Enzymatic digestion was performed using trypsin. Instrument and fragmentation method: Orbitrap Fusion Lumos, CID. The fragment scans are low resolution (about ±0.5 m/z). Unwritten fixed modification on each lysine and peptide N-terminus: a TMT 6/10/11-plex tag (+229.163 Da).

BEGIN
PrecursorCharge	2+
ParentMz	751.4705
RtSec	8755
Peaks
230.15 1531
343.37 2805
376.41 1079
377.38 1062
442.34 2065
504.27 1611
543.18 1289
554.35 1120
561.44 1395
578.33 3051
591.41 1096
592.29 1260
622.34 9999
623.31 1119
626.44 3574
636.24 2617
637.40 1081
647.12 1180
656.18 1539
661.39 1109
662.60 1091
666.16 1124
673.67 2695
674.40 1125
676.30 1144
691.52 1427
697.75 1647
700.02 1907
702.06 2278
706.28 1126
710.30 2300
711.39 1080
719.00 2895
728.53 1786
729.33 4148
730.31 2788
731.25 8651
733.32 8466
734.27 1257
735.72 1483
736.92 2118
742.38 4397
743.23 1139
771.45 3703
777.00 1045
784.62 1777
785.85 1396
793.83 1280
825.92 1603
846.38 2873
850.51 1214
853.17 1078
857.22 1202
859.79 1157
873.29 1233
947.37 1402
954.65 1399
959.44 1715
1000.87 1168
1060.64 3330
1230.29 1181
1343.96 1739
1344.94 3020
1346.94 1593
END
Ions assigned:
- y1 +K, 376.41
- y2 +Q, 504.27
- y4 +NI, 731.25
- y5 +D, 846.38
- y6 +I, 959.44
- y7 +T, 1060.64
- b1 +L, 343.37
- b2 +V, 442.34
- b3 +T, 543.18
- b5 +ID, 771.45
- prec-H2O^2, 742.38
Candidate: LVTIDNIQK
Match probability: 0.99
Modifications: only the fixed ones | Calculated mass: 1500.9281 Da | Precursor mass error: -1.1 ppm | Intensity explained: 25% | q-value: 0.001 | Precursor neutral mass: 1500.926 Da | Order taken from the database: N6-I7